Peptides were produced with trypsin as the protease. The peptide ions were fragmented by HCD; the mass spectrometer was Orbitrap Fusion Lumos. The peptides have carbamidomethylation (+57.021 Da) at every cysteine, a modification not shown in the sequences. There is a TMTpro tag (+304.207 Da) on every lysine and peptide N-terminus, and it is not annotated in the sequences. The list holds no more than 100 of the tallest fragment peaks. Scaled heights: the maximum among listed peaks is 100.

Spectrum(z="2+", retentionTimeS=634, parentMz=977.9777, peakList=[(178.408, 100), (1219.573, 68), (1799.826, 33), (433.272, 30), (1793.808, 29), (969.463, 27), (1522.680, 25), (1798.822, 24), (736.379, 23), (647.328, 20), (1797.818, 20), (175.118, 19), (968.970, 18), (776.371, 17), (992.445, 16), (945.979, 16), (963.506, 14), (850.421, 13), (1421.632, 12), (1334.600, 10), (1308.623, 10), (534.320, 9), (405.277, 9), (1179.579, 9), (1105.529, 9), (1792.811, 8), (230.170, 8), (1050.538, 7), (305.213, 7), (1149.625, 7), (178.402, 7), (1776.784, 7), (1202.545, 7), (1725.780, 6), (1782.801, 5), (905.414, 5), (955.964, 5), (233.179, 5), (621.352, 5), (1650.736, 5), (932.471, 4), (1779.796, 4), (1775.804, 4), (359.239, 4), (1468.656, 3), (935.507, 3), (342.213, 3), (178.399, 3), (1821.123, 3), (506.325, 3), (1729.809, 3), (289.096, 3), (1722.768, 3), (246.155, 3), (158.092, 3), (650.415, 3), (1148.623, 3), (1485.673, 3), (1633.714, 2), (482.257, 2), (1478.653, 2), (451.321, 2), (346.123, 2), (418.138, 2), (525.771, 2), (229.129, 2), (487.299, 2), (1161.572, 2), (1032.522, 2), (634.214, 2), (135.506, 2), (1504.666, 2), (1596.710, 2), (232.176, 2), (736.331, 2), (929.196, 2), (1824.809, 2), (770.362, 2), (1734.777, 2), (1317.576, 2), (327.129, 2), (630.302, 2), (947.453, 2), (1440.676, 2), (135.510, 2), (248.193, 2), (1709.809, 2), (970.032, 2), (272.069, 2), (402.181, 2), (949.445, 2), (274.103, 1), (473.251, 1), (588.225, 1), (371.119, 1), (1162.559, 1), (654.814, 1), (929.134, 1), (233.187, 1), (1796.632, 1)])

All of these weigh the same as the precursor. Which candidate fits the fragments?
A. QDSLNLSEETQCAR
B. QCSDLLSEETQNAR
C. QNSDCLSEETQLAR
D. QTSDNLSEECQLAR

Candidate D, QTSDNLSEECQLAR. How many b and y ions match? 5 for A, 5 for B, 9 for C and 25 for D.

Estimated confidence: 0.99
Annotation:
  158.092 y1-NH3
  175.118 y1
  229.129 y2-NH3
  246.155 y2
  289.096 int CQ
  305.213 cleaved tag
  342.213 y3-NH3
  346.123 int SEE
  359.239 y3
  402.181 int CQL
  405.277 a1
  418.138 int ECQ
  433.272 b1
  487.299 y4
  506.325 a2
  534.320 b2
  621.352 b3
  630.302 y5-NH3
  647.328 y5
  736.379 b4
  776.371 y6
  850.421 b5
  905.414 y7
  935.507 a6
  963.506 b6
  968.970 precursor-H2O(2+)
  969.463 precursor-NH3(2+)
  992.445 y8
  1032.522 b7-H2O
  1050.538 b7
  1105.529 y9
  1161.572 b8-H2O
  1162.559 b8-NH3
  1179.579 b8
  1202.545 y10-NH3
  1219.573 y10
  1308.623 b9
  1317.576 y11-NH3
  1334.600 y11
  1421.632 y12
  1468.656 b10
  1504.666 y13-H2O
  1522.680 y13
  1596.710 b11
  1709.809 b12